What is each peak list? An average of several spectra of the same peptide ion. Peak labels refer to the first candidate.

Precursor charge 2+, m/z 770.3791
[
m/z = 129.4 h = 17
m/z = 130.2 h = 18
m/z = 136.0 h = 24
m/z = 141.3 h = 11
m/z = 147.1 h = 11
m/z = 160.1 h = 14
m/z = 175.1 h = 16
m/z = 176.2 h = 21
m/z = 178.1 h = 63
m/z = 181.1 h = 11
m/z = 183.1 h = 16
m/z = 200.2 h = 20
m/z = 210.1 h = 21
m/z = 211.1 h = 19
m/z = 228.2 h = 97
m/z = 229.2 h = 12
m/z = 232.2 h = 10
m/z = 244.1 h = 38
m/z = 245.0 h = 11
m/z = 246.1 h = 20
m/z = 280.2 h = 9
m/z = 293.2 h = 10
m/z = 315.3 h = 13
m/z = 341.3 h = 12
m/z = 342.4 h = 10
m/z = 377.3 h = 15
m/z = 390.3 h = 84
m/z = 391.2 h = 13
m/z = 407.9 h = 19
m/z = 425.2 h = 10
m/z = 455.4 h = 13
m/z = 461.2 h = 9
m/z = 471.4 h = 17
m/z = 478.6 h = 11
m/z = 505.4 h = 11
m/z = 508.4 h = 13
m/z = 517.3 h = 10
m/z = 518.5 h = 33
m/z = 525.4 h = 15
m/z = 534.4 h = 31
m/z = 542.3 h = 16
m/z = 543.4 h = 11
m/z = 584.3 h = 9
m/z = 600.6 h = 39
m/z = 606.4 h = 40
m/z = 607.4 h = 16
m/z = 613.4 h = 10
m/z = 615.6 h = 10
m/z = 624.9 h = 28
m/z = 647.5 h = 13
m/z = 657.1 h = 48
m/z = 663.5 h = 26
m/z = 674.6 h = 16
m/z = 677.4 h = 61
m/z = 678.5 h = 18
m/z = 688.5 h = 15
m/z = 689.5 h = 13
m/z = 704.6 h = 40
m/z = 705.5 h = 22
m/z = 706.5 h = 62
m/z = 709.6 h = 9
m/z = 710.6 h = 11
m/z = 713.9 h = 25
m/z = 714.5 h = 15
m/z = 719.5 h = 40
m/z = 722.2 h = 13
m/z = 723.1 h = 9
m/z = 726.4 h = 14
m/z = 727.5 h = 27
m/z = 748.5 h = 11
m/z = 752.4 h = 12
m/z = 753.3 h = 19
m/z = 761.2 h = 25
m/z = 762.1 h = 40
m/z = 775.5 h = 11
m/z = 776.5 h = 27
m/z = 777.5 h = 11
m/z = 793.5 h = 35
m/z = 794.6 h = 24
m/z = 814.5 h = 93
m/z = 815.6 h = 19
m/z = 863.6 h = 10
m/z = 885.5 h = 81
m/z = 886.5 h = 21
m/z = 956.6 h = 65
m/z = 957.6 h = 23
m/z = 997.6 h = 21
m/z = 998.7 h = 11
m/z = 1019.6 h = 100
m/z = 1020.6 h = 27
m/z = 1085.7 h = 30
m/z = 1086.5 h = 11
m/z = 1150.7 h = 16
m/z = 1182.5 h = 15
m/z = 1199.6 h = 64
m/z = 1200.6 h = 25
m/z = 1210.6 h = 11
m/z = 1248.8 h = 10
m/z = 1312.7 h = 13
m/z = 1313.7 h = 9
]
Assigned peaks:
175.1: y(1) +R
232.2: y(2) +G
390.3: y(4) +GT
505.4: y(5) +D
606.4: y(6) +T
677.4: y(7) +A
814.5: y(8) +H
407.9: y(8)^2
885.5: y(9) +A
956.6: y(10) +A
1085.7: y(11) +E
1199.6: y(12) +N
600.6: y(12)^2
1312.7: y(13) +I
657.1: y(13)^2
713.9: y(14)^2 +N
228.2: b(2) +IN
341.3: b(3) +I
455.4: b(4) +N
584.3: b(5) +E
726.4: b(7) +AA
863.6: b(8) +H
518.5: b(10)^2 +AT
1150.7: b(11) +D
315.3: y(3)-H2O
200.2: a(2)
391.2: y(4) 13C
607.4: y(6) 13C
678.5: y(7) 13C
815.6: y(8) 13C
886.5: y(9) 13C
957.6: y(10) 13C
1086.5: y(11) 13C
1200.6: y(12) 13C
1313.7: y(13) 13C
Interpretation: ININEAAHATDGTGR (99%)
Theoretical neutral mass: 1538.7437 Da
Backbone bonds with an ion: 13 of 14
Residues the ladder does not order: G12-T13

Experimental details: Sample origin: Zea mays. Peptides were fragmented with HCD. Fragment m/z values are accurate only to about 0.5.